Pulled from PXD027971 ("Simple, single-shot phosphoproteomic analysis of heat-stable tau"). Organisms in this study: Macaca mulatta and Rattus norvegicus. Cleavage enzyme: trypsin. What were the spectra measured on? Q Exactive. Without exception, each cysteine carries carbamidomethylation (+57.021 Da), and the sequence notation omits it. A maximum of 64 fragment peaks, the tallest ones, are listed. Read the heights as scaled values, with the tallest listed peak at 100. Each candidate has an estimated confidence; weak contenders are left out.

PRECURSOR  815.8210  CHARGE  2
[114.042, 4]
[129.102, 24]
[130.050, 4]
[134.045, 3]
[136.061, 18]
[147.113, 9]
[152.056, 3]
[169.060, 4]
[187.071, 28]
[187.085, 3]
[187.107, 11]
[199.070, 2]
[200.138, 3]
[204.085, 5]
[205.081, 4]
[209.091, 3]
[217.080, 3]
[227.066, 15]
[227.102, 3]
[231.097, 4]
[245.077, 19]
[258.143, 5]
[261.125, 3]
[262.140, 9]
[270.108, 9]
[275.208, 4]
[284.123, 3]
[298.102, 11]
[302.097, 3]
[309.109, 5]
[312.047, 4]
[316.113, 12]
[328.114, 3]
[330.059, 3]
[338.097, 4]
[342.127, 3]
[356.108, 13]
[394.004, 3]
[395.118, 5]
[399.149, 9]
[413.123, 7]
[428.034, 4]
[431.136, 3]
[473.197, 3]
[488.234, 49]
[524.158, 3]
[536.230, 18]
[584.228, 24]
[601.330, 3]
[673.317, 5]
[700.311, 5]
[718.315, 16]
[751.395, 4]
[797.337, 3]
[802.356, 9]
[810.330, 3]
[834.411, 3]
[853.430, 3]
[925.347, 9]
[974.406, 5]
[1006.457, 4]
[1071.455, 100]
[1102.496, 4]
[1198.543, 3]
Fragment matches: 147.11 [y1]; 262.14 [y2]; 488.23 [y4]; 673.32 [y6]; 802.36 [y7]; 974.41 [y9]; 1071.46 [y10]; 536.23 [y10^2]; 245.08 [b2]; 431.14 [b4]; 129.10 [y1-H2O]; 227.07 [b2-H2O]; 356.11 [b3-H2O]; 217.08 [a2]; 169.06 [int. EG-H2O]; 187.07 [int. EG]; 209.09 [int. EP-H2O]; 227.10 [int. EP]; 270.11 [int. PGD]; 284.12 [int. GEP]; 298.10 [int. EGE-H2O]; 302.10 [int. DEG]; 316.11 [int. EGE]; 342.13 [int. PED]; 399.15 [int. EPGD]; 584.23 [int. PGDEGQ]
Rank 1: EDEGEPGDEGQPEDK (0.99)
Elemental formula: C64H95N17O33 | Theoretical neutral mass: 1629.6278 Da | Precursor mass error: -0.2 ppm | Intensity explained: 68% | Backbone bonds with an ion: 9 of 14 | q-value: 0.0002 | Observed mass: 1629.627 Da | Stretches of unproven order: E1-D2, E3-G4, G7-D8, G10-Q11, P12-E13